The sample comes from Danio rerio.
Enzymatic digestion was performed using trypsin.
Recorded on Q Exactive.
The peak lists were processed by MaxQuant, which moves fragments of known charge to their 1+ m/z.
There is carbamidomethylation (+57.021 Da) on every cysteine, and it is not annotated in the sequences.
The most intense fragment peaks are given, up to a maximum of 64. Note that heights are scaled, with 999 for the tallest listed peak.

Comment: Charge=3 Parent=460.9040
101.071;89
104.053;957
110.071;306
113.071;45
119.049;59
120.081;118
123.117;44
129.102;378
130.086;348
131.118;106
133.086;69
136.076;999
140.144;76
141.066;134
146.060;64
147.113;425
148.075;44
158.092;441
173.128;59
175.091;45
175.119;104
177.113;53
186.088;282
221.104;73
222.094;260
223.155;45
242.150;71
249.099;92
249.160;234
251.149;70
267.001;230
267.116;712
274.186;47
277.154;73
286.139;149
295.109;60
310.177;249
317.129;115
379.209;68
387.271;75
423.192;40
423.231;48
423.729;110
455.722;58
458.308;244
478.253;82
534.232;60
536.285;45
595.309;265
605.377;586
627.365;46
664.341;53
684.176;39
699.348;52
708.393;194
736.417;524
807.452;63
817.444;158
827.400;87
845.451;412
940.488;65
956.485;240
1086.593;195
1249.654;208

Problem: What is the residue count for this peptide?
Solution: It has 11 residues.

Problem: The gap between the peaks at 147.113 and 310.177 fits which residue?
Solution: Taking the difference yields 163.064, in agreement with tyrosine (Y), residue mass 163.063.

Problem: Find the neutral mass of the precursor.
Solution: By the relation M = (m/z − 1.00728) × 3, M is 1379.690 Da.

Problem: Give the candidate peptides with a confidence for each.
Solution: MYLQHLGDIYK
Reliability: secure

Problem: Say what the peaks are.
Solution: 136.076 (imm(Y)), 104.053 (imm(M)), 267.116 (a2+), 147.113 (y1+), 845.451 (y7+), 129.102 (y1-H2O+), 130.086 (y1-NH3+), 110.071 (imm(H)), 595.309 (y5+), 310.177 (y2+), 956.485 (y8-NH3+), 249.160 (int. YL-CO), 1249.654 (y10+), 1086.593 (y9+), 708.393 (y6+), 286.139 (int. LGD), 101.071 (imm(Q)), 478.253 (y8-H2O++), 277.154 (int. YL), 242.150 (int. LQ), 251.149 (int. HL), 379.209 (int. LQH), 295.109 (b2+), 423.231 (y7++), 223.155 (int. HL-CO)

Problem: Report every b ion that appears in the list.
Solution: b2.

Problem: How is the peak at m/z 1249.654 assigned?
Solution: At m/z 1249.654 the ion is y10+, which denotes the last 10 residues (YLQHLGDIYK), charge 1+.